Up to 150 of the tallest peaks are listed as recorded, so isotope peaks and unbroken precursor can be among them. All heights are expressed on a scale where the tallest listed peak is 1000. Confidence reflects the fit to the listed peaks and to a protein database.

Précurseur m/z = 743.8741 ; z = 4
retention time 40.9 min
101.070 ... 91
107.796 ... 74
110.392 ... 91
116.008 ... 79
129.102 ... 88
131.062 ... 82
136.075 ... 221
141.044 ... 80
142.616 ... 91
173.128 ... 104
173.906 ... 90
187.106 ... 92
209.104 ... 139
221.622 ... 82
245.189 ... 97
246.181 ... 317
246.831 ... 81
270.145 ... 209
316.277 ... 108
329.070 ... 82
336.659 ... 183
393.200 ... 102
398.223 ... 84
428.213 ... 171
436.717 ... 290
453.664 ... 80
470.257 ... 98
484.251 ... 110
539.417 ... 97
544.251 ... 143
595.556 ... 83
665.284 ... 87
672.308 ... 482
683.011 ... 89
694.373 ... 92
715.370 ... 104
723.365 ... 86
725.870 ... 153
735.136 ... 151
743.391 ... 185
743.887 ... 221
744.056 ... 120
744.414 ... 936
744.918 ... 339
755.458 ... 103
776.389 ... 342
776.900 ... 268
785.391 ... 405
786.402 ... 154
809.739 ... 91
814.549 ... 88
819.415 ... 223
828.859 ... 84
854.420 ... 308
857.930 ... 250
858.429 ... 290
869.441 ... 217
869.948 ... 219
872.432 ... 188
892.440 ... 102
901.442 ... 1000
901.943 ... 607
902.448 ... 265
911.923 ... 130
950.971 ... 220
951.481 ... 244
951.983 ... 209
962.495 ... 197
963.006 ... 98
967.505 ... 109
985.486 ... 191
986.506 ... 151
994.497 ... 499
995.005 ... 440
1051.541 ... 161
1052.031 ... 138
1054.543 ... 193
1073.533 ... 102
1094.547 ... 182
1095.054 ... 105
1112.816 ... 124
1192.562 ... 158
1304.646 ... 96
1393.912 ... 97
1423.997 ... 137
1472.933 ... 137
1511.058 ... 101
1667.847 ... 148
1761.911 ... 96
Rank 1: AHTSFQISLSVSYTGSRSASNM[Oxidation]AIVDVK (confidence 90%)
PTMs: oxidation on M22; Theoretical neutral mass: 2971.4709 Da; Explained intensity: 53%; Backbone bonds with an ion: 12 of 27; Neutral mass: 2971.467 Da; Residues the ladder does not order: A1-H2, T3-F5, G15-D26, V27-K28
Fragment assignments:
246.181  y2
725.870  y14++
484.251  y14+++
776.389  y15++
857.930  y16++
901.442  y17++
950.971  y18++
994.497  y19++
1094.547  y21++
209.104  b2
544.251  b5
672.308  b6
336.659  b6++
785.391  b7
393.200  b7++
872.432  b8
436.717  b8++
129.102  y1-H2O
869.441  y17-CH4SO++
892.440  y17-H2O++
962.495  y19-CH4SO++
985.486  y19-H2O++
854.420  b8-H2O
967.505  b9-H2O
1054.543  b10-H2O
187.106  int(SV)
101.070  immonium Q
136.075  immonium Y
858.429  y16++ iso1
869.948  y17-CH4SO++ iso1
901.943  y17++ iso1
902.448  y17++ iso2
995.005  y19++ iso1
1095.054  y21++ iso1

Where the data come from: Taxon: Homo sapiens. Cleavage enzyme: trypsin. For these spectra the fragmentation method was HCD.